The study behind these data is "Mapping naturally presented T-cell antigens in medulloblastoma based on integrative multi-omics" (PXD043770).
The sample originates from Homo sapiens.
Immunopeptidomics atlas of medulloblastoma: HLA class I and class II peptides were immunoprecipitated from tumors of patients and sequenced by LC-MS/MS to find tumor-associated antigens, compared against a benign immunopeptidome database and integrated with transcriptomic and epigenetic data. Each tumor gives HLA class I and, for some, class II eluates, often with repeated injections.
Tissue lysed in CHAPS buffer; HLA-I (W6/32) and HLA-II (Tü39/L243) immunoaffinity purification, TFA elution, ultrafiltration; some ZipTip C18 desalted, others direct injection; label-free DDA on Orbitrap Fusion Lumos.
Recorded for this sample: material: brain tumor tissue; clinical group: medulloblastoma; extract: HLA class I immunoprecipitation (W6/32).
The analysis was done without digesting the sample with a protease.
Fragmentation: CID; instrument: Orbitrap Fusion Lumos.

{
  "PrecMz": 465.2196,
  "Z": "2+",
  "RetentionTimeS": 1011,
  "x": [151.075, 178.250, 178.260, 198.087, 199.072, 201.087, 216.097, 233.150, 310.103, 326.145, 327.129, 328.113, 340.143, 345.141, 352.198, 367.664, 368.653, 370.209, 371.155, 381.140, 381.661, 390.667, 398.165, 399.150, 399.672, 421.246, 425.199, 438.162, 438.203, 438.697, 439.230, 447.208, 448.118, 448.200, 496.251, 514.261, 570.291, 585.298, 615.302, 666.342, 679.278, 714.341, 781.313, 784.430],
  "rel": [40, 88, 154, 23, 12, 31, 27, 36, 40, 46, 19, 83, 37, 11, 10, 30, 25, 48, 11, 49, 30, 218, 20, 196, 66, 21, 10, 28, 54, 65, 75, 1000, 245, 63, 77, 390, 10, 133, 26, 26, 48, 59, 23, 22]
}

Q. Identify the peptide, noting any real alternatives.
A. QSEAGSHTL (good); QSEAGSHTI (speculative)
These differ only by I and L, which have the same mass.

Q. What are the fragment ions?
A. y2 at 233.150 | y3 at 370.209 | y5 at 514.261 | y6 at 585.298 | y7 at 714.341 | b2 at 216.097 | b3 at 345.141 | b8++ at 399.672 | y3-H2O at 352.198 | y4-H2O at 439.230 | y5-H2O at 496.251 | b2-H2O at 198.087 | b2-NH3 at 199.072 | b3-H2O at 327.129 | b3-NH3 at 328.113 | b4-H2O at 398.165 | b4-NH3 at 399.150 | b7-H2O at 679.278 | b7-H2O++ at 340.143 | b8-NH3 at 781.313 | b8-H2O++ at 390.667 | int EA at 201.087 | int SHT at 326.145

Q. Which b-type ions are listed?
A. b2, b3 and b8.

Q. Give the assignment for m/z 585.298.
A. The peak at m/z 585.298 is assigned to y6, which represents the last 6 residues (AGSHTL), charge 1+.

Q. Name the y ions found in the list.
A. y2, y3, y5, y6 and y7.